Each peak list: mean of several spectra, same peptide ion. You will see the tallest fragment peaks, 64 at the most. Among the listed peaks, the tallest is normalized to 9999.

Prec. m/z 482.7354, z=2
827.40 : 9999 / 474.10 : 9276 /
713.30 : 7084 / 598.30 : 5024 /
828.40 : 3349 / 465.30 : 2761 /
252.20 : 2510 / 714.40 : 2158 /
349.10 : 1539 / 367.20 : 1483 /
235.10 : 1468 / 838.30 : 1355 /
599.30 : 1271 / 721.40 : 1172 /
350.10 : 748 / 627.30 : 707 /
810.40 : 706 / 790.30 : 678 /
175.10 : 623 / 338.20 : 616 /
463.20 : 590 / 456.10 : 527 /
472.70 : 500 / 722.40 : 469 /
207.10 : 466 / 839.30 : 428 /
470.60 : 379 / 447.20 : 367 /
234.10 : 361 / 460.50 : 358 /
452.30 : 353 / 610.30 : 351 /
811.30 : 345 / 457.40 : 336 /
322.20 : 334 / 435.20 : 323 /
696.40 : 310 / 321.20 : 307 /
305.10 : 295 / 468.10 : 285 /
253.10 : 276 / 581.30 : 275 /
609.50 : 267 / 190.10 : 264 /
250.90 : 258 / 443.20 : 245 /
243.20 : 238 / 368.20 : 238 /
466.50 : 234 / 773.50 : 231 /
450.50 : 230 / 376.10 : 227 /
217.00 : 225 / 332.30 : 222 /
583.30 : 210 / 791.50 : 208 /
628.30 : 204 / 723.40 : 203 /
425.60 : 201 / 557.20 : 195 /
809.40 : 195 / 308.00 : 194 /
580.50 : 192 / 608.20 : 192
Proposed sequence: HNDLFYR - 99%
Chemical formula: C44H61N13O12
Matched intensity: 76%
Backbone bonds with an ion: 5 of 6
From protein: Chorismate synthase (SPCC1223.14, O74413)
Protein's organism: Schizosaccharomyces pombe
Peaks accounted for: 175.10 -> y1, 338.20 -> y2, 598.30 -> y4, 713.30 -> y5, 827.40 -> y6, 252.20 -> b2, 367.20 -> b3, 627.30 -> b5, 790.30 -> b6, 321.20 -> y2-NH3, 581.30 -> y4-NH3, 696.40 -> y5-NH3, 809.40 -> y6-H2O, 810.40 -> y6-NH3, 234.10 -> b2-H2O, 235.10 -> b2-NH3, 349.10 -> b3-H2O, 463.20 -> b4-NH3, 610.30 -> b5-NH3, 474.10 -> p-H2O^2, 368.20 -> b3+i, 599.30 -> y4+i, 628.30 -> b5+i, 714.40 -> y5+i, 811.30 -> y6-NH3+i, 828.40 -> y6+i

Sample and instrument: Organism: Schizosaccharomyces pombe. The fragmentation method was CID. Expect fragment mass errors of up to 0.5 m/z.